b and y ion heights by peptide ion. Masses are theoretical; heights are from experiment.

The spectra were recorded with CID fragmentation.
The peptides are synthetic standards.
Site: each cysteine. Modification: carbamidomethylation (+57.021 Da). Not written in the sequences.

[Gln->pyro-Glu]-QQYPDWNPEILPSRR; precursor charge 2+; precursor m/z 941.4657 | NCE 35
634.349 Th, 1000 <y10(2+)>
484.288 Th, 60 <y8(2+)>
740.389 Th, 60 <y12(2+)>
741.473 Th, 50 <y6>
967.568 Th, 40 <y8>
515.305 Th, 30 <y4>
801.320 Th, 30 <b6>
821.920 Th, 30 <y13(2+)>
403.161 Th, 20 <b3>
615.241 Th, 20 <b5>
628.389 Th, 20 <y5>
915.363 Th, 20 <b7>
1707.812 Th, 20 <b14>
541.309 Th, 10 <y9(2+)>
870.516 Th, 10 <y7>

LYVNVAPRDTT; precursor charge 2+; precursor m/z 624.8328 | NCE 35
660.331 Th, 1000 <y6>
589.334 Th, 940 <b5>
873.442 Th, 270 <y8>
565.304 Th, 230 <b10(2+)>
972.511 Th, 200 <y9>
277.155 Th, 120 <b2>
759.400 Th, 110 <y7>
490.266 Th, 90 <b4>
486.759 Th, 80 <y9(2+)>
568.291 Th, 70 <y10(2+)>
376.223 Th, 50 <b3>
492.241 Th, 20 <y4>
514.780 Th, 20 <b9(2+)>
757.424 Th, 20 <b7>
1028.552 Th, 20 <b9>
913.525 Th, 10 <b8>
1129.600 Th, 10 <b10>

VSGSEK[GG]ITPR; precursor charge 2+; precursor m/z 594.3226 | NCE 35
544.788 Th, 1000 <y9(2+)>
373.219 Th, 990 <y3>
501.272 Th, 870 <y8(2+)>
272.172 Th, 810 <y2>
815.426 Th, 710 <b7>
916.473 Th, 540 <b8>
486.303 Th, 510 <y4>
728.441 Th, 330 <y5>
702.342 Th, 240 <b6>
857.484 Th, 200 <y6>
1001.537 Th, 200 <y8>
472.762 Th, 130 <y7(2+)>
944.516 Th, 90 <y7>
460.204 Th, 70 <b5>
175.119 Th, 60 <y1>
429.246 Th, 50 <y6(2+)>
364.724 Th, 40 <y5(2+)>
187.108 Th, 30 <b2>
331.161 Th, 30 <b4>
507.267 Th, 30 <b9(2+)>
1088.569 Th, 30 <y9>
1013.526 Th, 20 <b9>
244.129 Th, 10 <b3>

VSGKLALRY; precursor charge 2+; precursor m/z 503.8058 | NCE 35
454.272 Th, 1000 <y8(2+)>
635.388 Th, 970 <y5>
522.303 Th, 700 <y4>
410.756 Th, 610 <y7(2+)>
413.269 Th, 500 <b8(2+)>
485.308 Th, 340 <b5>
451.266 Th, 170 <y3>
820.504 Th, 170 <y7>
372.224 Th, 150 <b4>
382.245 Th, 120 <y6(2+)>
338.182 Th, 100 <y2>
556.345 Th, 90 <b6>
187.108 Th, 60 <b2>
669.429 Th, 60 <b7>
182.081 Th, 40 <y1>
763.482 Th, 40 <y6>
825.531 Th, 40 <b8>
907.536 Th, 40 <y8>

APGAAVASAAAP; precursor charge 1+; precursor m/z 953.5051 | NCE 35
767.405 Th, 1000 <b10>
696.367 Th, 220 <b9>
467.261 Th, 90 <b6>
538.298 Th, 50 <b7>
625.330 Th, 50 <b8>
838.442 Th, 50 <b11>
297.156 Th, 10 <b4>
368.193 Th, 10 <b5>

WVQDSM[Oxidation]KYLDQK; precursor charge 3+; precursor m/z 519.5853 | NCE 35
636.300 Th, 1000 <y10(2+)>
641.792 Th, 490 <b10(2+)>
275.171 Th, 310 <y2>
685.835 Th, 310 <y11(2+)>
503.282 Th, 160 <y4>
286.155 Th, 130 <b2>
572.271 Th, 120 <y9(2+)>
390.198 Th, 110 <y3>
666.346 Th, 60 <y5>
397.724 Th, 40 <y6(2+)>
414.214 Th, 30 <b3>
471.242 Th, 30 <y7(2+)>
527.737 Th, 30 <b8(2+)>
529.241 Th, 30 <b4>
584.279 Th, 30 <b9(2+)>
446.205 Th, 20 <b7(2+)>
891.403 Th, 20 <b7>
252.145 Th, 10 <y4(2+)>
763.308 Th, 10 <b6>
794.441 Th, 10 <y6>

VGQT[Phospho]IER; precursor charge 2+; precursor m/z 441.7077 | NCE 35
304.162 Th, 1000 <y2>
417.246 Th, 740 <y3>
783.340 Th, 440 <y6>
363.663 Th, 410 <y5(2+)>
175.119 Th, 280 <y1>
598.260 Th, 220 <y4>
285.156 Th, 210 <b3>
157.097 Th, 140 <b2>
708.296 Th, 100 <b6>
466.170 Th, 70 <b4>
579.254 Th, 70 <b5>
726.318 Th, 70 <y5>

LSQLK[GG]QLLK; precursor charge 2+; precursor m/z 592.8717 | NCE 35
536.330 Th, 1000 <y8(2+)>
743.477 Th, 440 <y5>
1038.631 Th, 430 <b8>
856.561 Th, 400 <y6>
501.340 Th, 290 <y4>
684.404 Th, 260 <b5>
492.814 Th, 220 <y7(2+)>
925.547 Th, 200 <b7>
428.784 Th, 160 <y6(2+)>
260.197 Th, 140 <y2>
329.182 Th, 120 <b3>
442.266 Th, 110 <b4>
373.281 Th, 100 <y3>
984.620 Th, 80 <y7>
812.462 Th, 70 <b6>
519.819 Th, 60 <b8(2+)>
201.123 Th, 40 <b2>
372.242 Th, 20 <y5(2+)>
406.735 Th, 20 <b6(2+)>
463.277 Th, 20 <b7(2+)>
1071.652 Th, 20 <y8>